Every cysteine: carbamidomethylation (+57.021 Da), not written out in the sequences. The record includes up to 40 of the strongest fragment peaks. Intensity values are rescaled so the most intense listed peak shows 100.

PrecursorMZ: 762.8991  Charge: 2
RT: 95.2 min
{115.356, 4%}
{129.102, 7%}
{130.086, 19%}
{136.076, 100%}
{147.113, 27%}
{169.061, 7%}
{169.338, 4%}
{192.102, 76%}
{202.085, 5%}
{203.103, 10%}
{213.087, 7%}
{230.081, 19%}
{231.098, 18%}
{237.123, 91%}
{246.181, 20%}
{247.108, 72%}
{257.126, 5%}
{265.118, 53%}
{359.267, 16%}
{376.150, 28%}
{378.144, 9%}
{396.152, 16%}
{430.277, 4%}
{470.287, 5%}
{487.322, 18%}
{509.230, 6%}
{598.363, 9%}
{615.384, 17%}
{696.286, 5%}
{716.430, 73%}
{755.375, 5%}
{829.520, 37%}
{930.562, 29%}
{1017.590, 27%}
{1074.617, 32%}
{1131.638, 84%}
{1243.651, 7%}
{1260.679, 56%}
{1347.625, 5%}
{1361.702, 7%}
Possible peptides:
  YTEGGSTLTQQLVK [50%]
  YTEGGSTITQQLVK [50%]
Observed mass: 1523.784 Da
Labelled peaks for the first candidate: 136.076 imm Y; 237.123 a2; 1131.638 y11; 716.430 y6; 247.108 b2-H2O; 1260.679 y12; 265.118 b2; 829.520 y7; 1074.617 y10; 930.562 y8; 376.150 b3-H2O; 147.113 y1; 1017.590 y9; 246.181 y2; 130.086 y1-NH3; 231.098 int TE; 487.322 y4; 615.384 y5; 359.267 y3; 203.103 int TE-CO; 598.363 y5-NH3; 129.102 y1-H2O; 1243.651 y12-NH3; 213.087 int TE-H2O; 696.286 b7; 257.126 int QQ

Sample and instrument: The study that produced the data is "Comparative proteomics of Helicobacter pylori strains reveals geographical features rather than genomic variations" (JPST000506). Sample details: organism: Helicobacter pylori. Digestion of the proteins employed trypsin.